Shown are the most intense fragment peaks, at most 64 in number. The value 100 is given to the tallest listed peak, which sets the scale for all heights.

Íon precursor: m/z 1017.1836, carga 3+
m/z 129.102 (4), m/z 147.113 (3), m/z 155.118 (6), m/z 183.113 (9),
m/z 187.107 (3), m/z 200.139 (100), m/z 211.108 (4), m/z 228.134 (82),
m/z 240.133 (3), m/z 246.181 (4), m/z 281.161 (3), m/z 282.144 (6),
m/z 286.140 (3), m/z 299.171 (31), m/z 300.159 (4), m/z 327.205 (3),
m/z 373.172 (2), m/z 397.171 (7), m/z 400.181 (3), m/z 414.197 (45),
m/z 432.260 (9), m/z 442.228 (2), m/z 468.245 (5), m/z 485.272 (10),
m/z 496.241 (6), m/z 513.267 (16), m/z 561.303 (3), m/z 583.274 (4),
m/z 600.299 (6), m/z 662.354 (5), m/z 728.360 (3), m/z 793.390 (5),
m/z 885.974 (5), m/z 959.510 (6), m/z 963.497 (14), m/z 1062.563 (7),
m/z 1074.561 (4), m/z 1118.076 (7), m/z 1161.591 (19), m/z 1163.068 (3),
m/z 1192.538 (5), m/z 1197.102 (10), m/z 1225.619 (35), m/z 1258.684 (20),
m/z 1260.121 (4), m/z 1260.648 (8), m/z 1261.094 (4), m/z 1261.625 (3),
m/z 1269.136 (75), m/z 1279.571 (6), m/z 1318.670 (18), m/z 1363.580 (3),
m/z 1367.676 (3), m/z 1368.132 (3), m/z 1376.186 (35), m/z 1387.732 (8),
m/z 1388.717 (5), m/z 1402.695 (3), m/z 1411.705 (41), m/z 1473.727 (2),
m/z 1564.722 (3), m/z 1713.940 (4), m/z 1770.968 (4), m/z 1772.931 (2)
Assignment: NLADVSGASSTEFGPTKEPVVGLMTEWVK
Confidence in the match: 0.99
PTMs: none
Error: +5.8 ppm
Bond coverage: 22 of 28
Order not fixed by the main ion series: N1-L2, T11-E12, P15-K17, P19-V20, G22-L23
What each peak is:
m/z 129.102: y1-H2O
m/z 147.113: y1
m/z 187.107: internal VS
m/z 200.139: a2
m/z 211.108: b2-NH3
m/z 228.134: b2
m/z 246.181: y2
m/z 282.144: b3-NH3
m/z 286.140: internal ADV
m/z 299.171: b3
m/z 327.205: internal PTK
m/z 373.172: internal ADVS
m/z 397.171: b4-NH3
m/z 414.197: b4
m/z 432.260: y3
m/z 485.272: a5
m/z 496.241: b5-NH3
m/z 513.267: b5
m/z 561.303: y4
m/z 583.274: b6-NH3
m/z 600.299: b6
m/z 662.354: y5
m/z 728.360: b8
m/z 793.390: y6
m/z 885.974: y16(2+)
m/z 959.510: y17(2+)
m/z 963.497: y8
m/z 1062.563: y9
m/z 1074.561: y19(2+)
m/z 1118.076: y20(2+)
m/z 1161.591: y21(2+)
m/z 1197.102: y22(2+)
m/z 1225.619: y23(2+)
m/z 1258.684: y11
m/z 1260.121: y24-H2O(2+)
m/z 1269.136: y24(2+)
m/z 1279.571: b13
m/z 1318.670: y25(2+)
m/z 1367.676: y26-NH3(2+)
m/z 1376.186: y26(2+)
m/z 1387.732: y12
m/z 1402.695: b27(2+)
m/z 1411.705: y27(2+)
m/z 1713.940: y15
m/z 1770.968: y16

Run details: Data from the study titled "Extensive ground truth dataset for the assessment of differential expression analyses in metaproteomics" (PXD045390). Proteolysis was carried out with trypsin. Instrument used: Orbitrap Exploris 480. Fragmentation used: HCD.